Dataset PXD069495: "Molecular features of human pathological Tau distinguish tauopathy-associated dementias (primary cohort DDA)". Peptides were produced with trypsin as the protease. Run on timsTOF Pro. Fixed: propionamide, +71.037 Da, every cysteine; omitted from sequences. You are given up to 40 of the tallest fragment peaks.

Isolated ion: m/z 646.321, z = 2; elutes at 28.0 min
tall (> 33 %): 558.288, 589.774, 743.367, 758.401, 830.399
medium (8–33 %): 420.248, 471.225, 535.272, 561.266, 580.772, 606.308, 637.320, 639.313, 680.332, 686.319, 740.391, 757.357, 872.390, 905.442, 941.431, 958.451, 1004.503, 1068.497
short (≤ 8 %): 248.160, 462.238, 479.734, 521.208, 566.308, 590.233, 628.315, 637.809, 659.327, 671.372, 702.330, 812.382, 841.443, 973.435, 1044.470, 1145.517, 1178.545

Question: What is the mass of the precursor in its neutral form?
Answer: 1290.627 Da, obtained as 2 × (m/z − 1.00728).

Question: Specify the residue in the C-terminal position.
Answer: Residue: lysine (K).

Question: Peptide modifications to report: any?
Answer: No modifications to list.

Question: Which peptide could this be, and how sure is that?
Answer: IGYQSHADTATK [high, 99%]

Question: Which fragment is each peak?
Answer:
y8 830.399
y11^2 589.774
y7 743.367
y6 606.308
y10^2 561.266
y4 420.248
y5 535.272
b8 872.390
parent-H2O^2 637.320
y9-NH3^2 471.225
y9 958.451
b7 757.357
b6 686.319
y9-NH3 941.431
y11-H2O^2 580.772
parent-NH3^2 637.809
b10 1044.470
y8-H2O 812.382
y11 1178.545
y2 248.160
b11 1145.517
b9 973.435
b4 462.238
y9^2 479.734

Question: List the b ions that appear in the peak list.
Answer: b4, b6, b7, b8, b9, b10 and b11.

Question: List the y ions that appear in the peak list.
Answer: y2, y4, y5, y6, y7, y8, y9, y10 and y11.

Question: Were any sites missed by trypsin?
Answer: There are none.